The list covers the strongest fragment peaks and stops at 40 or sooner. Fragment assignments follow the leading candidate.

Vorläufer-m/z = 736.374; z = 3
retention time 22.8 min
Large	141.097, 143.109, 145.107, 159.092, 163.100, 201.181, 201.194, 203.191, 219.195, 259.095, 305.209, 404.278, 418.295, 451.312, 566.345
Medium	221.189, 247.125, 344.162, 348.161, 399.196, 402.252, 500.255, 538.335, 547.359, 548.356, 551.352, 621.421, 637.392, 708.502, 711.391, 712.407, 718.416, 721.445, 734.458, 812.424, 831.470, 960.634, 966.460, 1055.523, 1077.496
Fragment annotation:
- y1, 451.31
- b1, 404.28
- y2, 566.35
- b2, 551.35
- y3, 637.39
- b6-H2O, 966.46
- b7, 1055.52
- b3, 711.39
Candidate: [+304.2054]-VFC[+57.0215]ESGASAEEVADK[+304.2054] - 0.99
Molecular formula: C80[13C]14H151N23[15N]2O33S | Bonds covered: 7 of 14 | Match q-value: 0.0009 | Organism: Rattus norvegicus | Neutral mass: 2206.100 Da

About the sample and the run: Origin (species): Rattus norvegicus. Experimental condition: strain: Sprague-Dawley; material: whole brain tissue; time: 24 h after surgery; mixed groups: cecal ligation and puncture sepsis and sham surgery. Protein digestion was performed with trypsin. The instrument was TripleTOF 5600.